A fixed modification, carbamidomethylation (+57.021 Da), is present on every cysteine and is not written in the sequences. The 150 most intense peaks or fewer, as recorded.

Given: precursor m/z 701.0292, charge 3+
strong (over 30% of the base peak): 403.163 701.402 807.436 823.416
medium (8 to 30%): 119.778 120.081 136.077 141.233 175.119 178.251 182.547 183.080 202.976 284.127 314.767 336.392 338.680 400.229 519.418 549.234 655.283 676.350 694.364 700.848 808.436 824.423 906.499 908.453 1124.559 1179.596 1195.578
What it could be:
1) VLHTENLVASDVFCILDR	0.90
Elemental formula: C92H149N25O29S
Calculated monoisotopic mass: 2100.0674 Da
Precursor mass error: -0.8 ppm
Matched intensity: 53%
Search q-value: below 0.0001
Source protein: Uridine 5'-monophosphate synthase (umps-1, G5EDZ2)
Protein positions: 145-162
Protein's organism: Caenorhabditis elegans
Neutral mass: 2100.066 Da
Labelled peaks: 175.119 -> y1 | 676.350 -> y5 | 338.680 -> y5^2 | 823.416 -> y6 | 1124.559 -> y9 | 1195.578 -> y10 | 694.364 -> b6 | 807.436 -> b7 | 906.499 -> b8 | 1179.596 -> b11 | 120.081 -> immonium F | 808.436 -> b7 M+1 | 824.423 -> y6 M+1

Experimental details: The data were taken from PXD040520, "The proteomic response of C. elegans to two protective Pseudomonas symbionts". Species: Caenorhabditis elegans. Sample conditions: material: whole body; genotype: wild type; treatment: Escherichia coli OP50 (control); time: 12 h post L4 (young adult); medium: peptone-free medium plates. The proteins were cleaved with trypsin. MS/MS on Orbitrap Fusion Lumos, fragmentation by HCD.